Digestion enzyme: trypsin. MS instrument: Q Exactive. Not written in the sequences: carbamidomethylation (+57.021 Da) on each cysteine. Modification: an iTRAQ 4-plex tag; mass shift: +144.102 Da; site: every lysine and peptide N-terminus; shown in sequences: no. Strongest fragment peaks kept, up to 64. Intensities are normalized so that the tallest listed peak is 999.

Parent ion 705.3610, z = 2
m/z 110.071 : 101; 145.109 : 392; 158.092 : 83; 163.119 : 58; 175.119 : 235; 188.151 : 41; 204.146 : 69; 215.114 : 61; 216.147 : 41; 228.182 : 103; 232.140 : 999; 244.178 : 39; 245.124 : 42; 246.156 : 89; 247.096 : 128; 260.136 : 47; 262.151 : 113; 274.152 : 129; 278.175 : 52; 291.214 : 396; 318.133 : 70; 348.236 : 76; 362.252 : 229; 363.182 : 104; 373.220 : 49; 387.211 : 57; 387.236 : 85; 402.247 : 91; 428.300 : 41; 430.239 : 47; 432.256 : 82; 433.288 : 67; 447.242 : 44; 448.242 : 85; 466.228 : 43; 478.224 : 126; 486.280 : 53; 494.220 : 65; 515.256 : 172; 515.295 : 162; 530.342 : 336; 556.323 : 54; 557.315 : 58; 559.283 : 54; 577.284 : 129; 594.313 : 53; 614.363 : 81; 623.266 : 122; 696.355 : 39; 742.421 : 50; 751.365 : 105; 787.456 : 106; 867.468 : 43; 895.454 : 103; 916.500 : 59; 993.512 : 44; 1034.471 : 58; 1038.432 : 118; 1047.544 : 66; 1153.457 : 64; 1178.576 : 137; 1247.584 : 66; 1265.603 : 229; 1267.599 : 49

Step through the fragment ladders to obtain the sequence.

Since the precursor at m/z 705.3610 has charge 2+, its neutral mass is 1408.707 Da.

The y series goes from the C-terminus, and its starting value is water plus a proton (19.018):
y1 175.119: +156.101 = R
y? 515.256: +340.137 = a gap, not read here
y? 787.456: +272.200 = K(+144.10)
y? 916.500: +129.044 = E
y? 1047.544: +131.044 = M
Remainder from the last y ion to MH+: 362.17 = a gap, perhaps A + M(+15.99), or M + S, after taking off the terminal +144.10

The b-ion series, read from the N-terminus, with a start of 1.007 (one proton):
b1 232.140: +231.133 = S with the terminal +144.10
b2 363.182: +131.042 = M
b3 494.220: +131.038 = M
b4 623.266: +129.046 = E
b5 895.454: +272.188 = K(+144.10)
b? 1178.576: +283.122 = a gap, perhaps P + W
From the last b ion to the whole peptide (MH+ - H2O): 213.13 = a gap, perhaps G + R, or N + V

b 1178.576 plus y 175.119 differs from the neutral mass plus two protons by 57.03 = G

From these steps alone: SMMEK<gap 283.122>GR.

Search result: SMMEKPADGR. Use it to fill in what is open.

283.122: PAD, 283.117 by calculation
Whole peptide: calculated 1408.705 Da, measured 1408.707.

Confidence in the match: confident
Assignments: 145.109 tag ion, 158.092 y1-NH3+, 175.119 y1+, 204.146 a1+, 215.114 y2-NH3+, 232.140 b1+, 363.182 b2+, 448.242 b5++, 466.228 a3+, 494.220 b3+, 515.256 y5+, 556.323 int KPAD, 623.266 b4+, 696.355 precursor-H2O++, 787.456 y6+, 867.468 a5+, 895.454 b5+, 916.500 y7+, 1047.544 y8+, 1178.576 b8+